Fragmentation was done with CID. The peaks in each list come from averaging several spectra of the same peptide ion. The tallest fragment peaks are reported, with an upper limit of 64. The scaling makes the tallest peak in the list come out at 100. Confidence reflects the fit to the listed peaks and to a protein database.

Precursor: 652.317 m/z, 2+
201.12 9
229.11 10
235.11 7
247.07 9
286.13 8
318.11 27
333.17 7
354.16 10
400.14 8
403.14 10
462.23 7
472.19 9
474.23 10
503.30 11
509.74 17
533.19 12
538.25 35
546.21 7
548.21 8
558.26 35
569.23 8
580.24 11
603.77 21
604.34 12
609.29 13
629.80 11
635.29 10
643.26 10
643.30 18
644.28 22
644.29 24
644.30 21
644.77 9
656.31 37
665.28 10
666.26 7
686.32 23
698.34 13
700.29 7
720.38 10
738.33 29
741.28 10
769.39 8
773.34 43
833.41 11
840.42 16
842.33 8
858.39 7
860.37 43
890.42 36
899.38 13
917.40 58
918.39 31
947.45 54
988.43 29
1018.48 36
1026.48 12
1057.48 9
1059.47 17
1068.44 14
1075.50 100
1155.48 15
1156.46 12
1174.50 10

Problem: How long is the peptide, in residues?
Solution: The peptide has 13 residues.

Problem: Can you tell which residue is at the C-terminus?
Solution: Lysine (K)

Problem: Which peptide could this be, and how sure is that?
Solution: VEGAGGNDTWVAK (prob. 0.99)

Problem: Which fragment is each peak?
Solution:
a2	201.12
b2	229.11
b3	286.13
y9²⁺	474.23
y4	503.30
y10²⁺	509.74
y11²⁺	538.25
y5	604.34
precursor-H2O²⁺	643.30
b8	700.29
y7	833.41
y8	890.42
y9	947.45
y10	1018.48
y11-H2O	1057.48
b11-H2O	1068.44
y11	1075.50

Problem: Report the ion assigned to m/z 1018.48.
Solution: Assignment for m/z 1018.48: y10, i.e. the last 10 residues (AGGNDTWVAK), charge 1+.